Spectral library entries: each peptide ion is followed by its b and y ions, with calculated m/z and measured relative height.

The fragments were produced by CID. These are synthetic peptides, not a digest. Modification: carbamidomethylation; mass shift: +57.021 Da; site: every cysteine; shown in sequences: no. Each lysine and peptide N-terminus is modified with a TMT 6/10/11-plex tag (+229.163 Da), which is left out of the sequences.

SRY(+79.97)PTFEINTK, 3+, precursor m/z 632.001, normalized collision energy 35
237.155 = 2 b(2)++;
317.202 = 1 b(1);
358.670 = 4 b(3)++;
376.276 = 28 y(1);
407.197 = 2 b(4)++;
417.250 = 1 y(5)++;
457.720 = 5 b(5)++;
473.303 = 4 b(2);
477.323 = 42 y(2);
490.784 = 1 y(6)++;
531.255 = 17 b(6)++;
589.835 = 5 y(8)++;
591.366 = 96 y(3);
595.776 = 100 b(7)++;
652.318 = 45 b(8)++;
704.450 = 43 y(4);
709.339 = 28 b(9)++;
711.349 = 2 y(9)++;
716.333 = 4 b(3);
759.863 = 3 b(10)++;
789.400 = 3 y(10)++;
813.386 = 3 b(4);
833.493 = 17 y(5);
914.433 = 2 b(5);
980.561 = 4 y(6);
1061.502 = 3 b(6);
1178.662 = 2 y(8);
1190.544 = 7 b(7);
1303.629 = 2 b(8)

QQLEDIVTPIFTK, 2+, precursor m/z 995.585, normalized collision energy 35
358.229 = 10 b(1);
376.276 = 11 y(1);
477.323 = 14 y(2);
486.287 = 18 b(2);
599.371 = 14 b(3);
624.392 = 25 y(3);
728.414 = 22 b(4);
737.476 = 3 y(4);
816.974 = 2 y(12)++;
834.529 = 89 y(5);
843.441 = 100 b(5);
935.576 = 48 y(6);
956.525 = 44 b(6);
1034.645 = 36 y(7);
1055.593 = 49 b(7);
1147.729 = 54 y(8);
1156.641 = 38 b(8);
1253.694 = 1 b(9);
1262.756 = 20 y(9);
1366.778 = 10 b(10);
1391.798 = 18 y(10);
1504.882 = 9 y(11);
1513.846 = 6 b(11);
1614.894 = 6 b(12);
1632.941 = 8 y(12)

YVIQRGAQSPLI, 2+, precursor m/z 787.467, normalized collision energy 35
245.186 = 1 y(2);
342.239 = 9 y(3);
393.234 = 23 b(1);
429.271 = 5 y(4);
473.787 = 3 b(6)++;
492.302 = 26 b(2);
509.306 = 4 b(7)++;
557.329 = 2 y(5);
573.335 = 32 b(8)++;
605.386 = 17 b(3);
616.851 = 41 b(9)++;
665.377 = 27 b(10)++;
685.388 = 1 y(7);
721.919 = 100 b(11)++;
733.445 = 15 b(4);
841.489 = 11 y(8);
889.546 = 10 b(5);
946.567 = 2 b(6);
969.548 = 18 y(9);
1017.604 = 14 b(7);
1082.632 = 39 y(10);
1145.663 = 23 b(8);
1181.700 = 42 y(11);
1232.695 = 30 b(9)

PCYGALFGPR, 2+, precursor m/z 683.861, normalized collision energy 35
272.172 = 3 y(2);
295.176 = 5 y(5)++;
329.193 = 11 y(3);
359.206 = 1 y(7)++;
440.737 = 2 y(8)++;
476.262 = 14 y(4);
487.254 = 26 b(2);
589.346 = 10 y(5);
650.317 = 26 b(3);
660.383 = 15 y(6);
707.338 = 23 b(4);
717.404 = 52 y(7);
778.376 = 66 b(5);
880.468 = 42 y(8);
891.460 = 100 b(6);
1038.528 = 85 b(7);
1040.498 = 29 y(9);
1095.549 = 53 b(8);
1192.602 = 21 b(9)

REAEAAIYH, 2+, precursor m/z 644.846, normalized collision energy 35
319.140 = 31 y(2);
358.200 = 1 b(4)++;
386.271 = 5 b(1);
393.719 = 2 b(5)++;
429.238 = 22 b(6)++;
432.224 = 6 y(3);
485.780 = 73 b(7)++;
503.261 = 4 y(4);
515.314 = 4 b(2);
567.311 = 99 b(8)++;
574.298 = 10 y(5);
586.351 = 4 b(3);
703.341 = 1 y(6);
715.394 = 15 b(4);
774.378 = 4 y(7);
786.431 = 7 b(5);
857.468 = 27 b(6);
903.421 = 2 y(8);
970.552 = 79 b(7);
1133.615 = 100 b(8)

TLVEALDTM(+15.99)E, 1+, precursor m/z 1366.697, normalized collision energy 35
444.302 = 7 b(2);
543.370 = 15 b(3);
672.413 = 33 b(4);
743.450 = 35 b(5);
856.534 = 38 b(6);
971.561 = 100 b(7);
1072.609 = 35 b(8);
1219.644 = 17 b(9)

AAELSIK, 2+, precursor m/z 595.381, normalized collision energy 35
301.207 = 47 b(1);
345.242 = 6 y(4)++;
372.244 = 29 b(2);
376.276 = 96 y(1);
489.360 = 42 y(2);
501.287 = 100 b(3);
576.392 = 95 y(3);
614.371 = 60 b(4);
689.476 = 79 y(4);
701.403 = 41 b(5);
814.487 = 50 b(6);
818.518 = 36 y(5);
889.556 = 65 y(6)

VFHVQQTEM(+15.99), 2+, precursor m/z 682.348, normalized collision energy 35
295.096 = 3 y(2);
329.239 = 4 b(1);
356.721 = 2 b(4)++;
396.144 = 7 y(3);
420.750 = 15 b(5)++;
476.307 = 9 b(2);
484.779 = 33 b(6)++;
518.232 = 3 y(8)++;
524.202 = 6 y(4);
535.303 = 20 b(7)++;
599.825 = 100 b(8)++;
613.366 = 28 b(3);
652.261 = 11 y(5);
712.434 = 44 b(4);
751.329 = 4 y(6);
840.493 = 41 b(5);
888.388 = 4 y(7);
968.552 = 26 b(6);
1035.456 = 3 y(8);
1069.599 = 9 b(7);
1198.642 = 5 b(8)

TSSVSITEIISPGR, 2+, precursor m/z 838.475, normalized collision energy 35
329.193 = 22 y(3);
331.218 = 22 b(1);
386.222 = 4 y(7)++;
416.225 = 30 y(4);
418.250 = 14 b(2);
493.287 = 2 y(9)++;
505.282 = 51 b(3);
529.309 = 26 y(5);
536.803 = 1 y(10)++;
586.338 = 12 y(11)++;
604.350 = 41 b(4);
642.393 = 92 y(6);
673.370 = 23 y(13)++;
691.382 = 38 b(5);
771.436 = 86 y(7);
804.466 = 32 b(6);
872.484 = 54 y(8);
905.514 = 41 b(7);
985.568 = 27 y(9);
1034.557 = 80 b(8);
1072.600 = 100 y(10);
1147.641 = 56 b(9);
1171.668 = 32 y(11);
1258.700 = 29 y(12);
1260.725 = 49 b(10);
1345.732 = 47 y(13);
1347.757 = 33 b(11);
1444.810 = 1 b(12);
1501.831 = 19 b(13)